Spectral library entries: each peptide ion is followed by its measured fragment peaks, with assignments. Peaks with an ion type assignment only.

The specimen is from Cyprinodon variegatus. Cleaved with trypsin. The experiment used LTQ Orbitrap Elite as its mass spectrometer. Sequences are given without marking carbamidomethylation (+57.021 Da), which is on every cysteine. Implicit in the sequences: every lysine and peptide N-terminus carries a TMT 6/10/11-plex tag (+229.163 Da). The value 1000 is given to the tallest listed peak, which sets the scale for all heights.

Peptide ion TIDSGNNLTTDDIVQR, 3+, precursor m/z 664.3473
559.329/1000(b3) 175.119/595(y1) 817.428/562(b6) 947.477/482(y8)
931.469/436(b7) 630.361/406(y5) 703.381/402(b5) 515.330/396(y4)
846.428/325(y7) 789.428/324(a6) 230.170/307(whole tag) 745.382/281(y6)
444.302/255(b2) 903.467/245(a7) 332.109/202(int TDD) 331.220/180(b1)
433.156/179(int TTDD) 646.360/131(b4) 303.178/100(y2)
Certainty: confident